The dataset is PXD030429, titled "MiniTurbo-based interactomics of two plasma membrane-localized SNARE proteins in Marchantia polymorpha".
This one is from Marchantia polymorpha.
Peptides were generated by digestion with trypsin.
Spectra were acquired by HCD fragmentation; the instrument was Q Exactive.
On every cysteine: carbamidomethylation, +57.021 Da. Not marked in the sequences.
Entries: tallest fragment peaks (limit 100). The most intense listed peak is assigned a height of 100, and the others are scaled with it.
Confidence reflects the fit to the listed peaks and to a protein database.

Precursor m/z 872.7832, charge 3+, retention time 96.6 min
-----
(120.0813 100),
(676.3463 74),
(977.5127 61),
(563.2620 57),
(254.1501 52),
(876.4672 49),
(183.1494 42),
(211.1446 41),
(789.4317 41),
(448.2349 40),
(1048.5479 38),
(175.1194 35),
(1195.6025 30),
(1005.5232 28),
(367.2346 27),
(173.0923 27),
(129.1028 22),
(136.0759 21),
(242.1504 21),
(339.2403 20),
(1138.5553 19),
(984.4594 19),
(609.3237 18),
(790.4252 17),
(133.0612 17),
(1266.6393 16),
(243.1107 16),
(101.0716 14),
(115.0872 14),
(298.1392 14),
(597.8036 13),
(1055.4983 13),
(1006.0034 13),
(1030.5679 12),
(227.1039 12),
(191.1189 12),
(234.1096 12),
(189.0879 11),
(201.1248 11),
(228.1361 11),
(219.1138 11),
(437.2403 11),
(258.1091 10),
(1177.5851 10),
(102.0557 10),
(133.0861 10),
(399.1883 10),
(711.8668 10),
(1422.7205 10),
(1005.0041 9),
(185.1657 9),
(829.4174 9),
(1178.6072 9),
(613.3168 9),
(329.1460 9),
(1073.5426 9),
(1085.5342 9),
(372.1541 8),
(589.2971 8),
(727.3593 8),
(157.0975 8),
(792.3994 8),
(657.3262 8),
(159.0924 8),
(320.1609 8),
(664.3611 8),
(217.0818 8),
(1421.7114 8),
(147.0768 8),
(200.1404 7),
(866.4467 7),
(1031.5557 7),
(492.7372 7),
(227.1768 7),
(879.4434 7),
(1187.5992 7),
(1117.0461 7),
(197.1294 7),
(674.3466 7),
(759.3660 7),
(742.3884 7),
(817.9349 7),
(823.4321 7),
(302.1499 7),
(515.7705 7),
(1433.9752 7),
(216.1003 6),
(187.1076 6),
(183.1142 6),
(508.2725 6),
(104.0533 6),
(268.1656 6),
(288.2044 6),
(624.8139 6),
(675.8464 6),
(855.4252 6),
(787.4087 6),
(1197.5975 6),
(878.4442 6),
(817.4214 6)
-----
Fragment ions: y1 175.1194, y2 288.2044, y3 448.2349, y4 563.2620, y5 676.3463, y6 789.4317, y7 876.4672, y8 977.5127, y9 1048.5479, b2 157.0975, b3 254.1501, b4 367.2346, b7 664.3611, y9-H2O++ 515.7705, y20-NH3++ 1117.0461, a2 129.1028, a4 339.2403, internal AT 173.0923, internal SL-H2O 183.1142, internal PL-CO 183.1494, internal TS 189.0879, internal AF-CO 191.1189, internal VP 197.1294, internal LN-CO 200.1404, internal SL 201.1248, internal PL 211.1446, internal AF 219.1138, internal PE 227.1039, internal LI 227.1768, internal LN 228.1361, internal NQ 243.1107, internal QE 258.1091, internal PEA 298.1392, internal FAT-H2O 302.1499, internal FAT 320.1609, internal QEA 329.1460, internal NQE 372.1541, internal PEAT 399.1883, internal PLPE 437.2403, internal PLPEAT 609.3237, internal PEATTL 613.3168, imm Q 101.0716, imm E 102.0557, imm F 120.0813
Leading candidate: GVPLPEATTLNQEAFATSLIDCLR [99%]
Chemical formula: C114H186N30O38S; Calculated monoisotopic mass: 2615.3265 Da; Bond coverage: 13 of 23; Organism: Marchantia polymorpha; Stretches of unproven order: G1-V2, P5-A7, T8-F15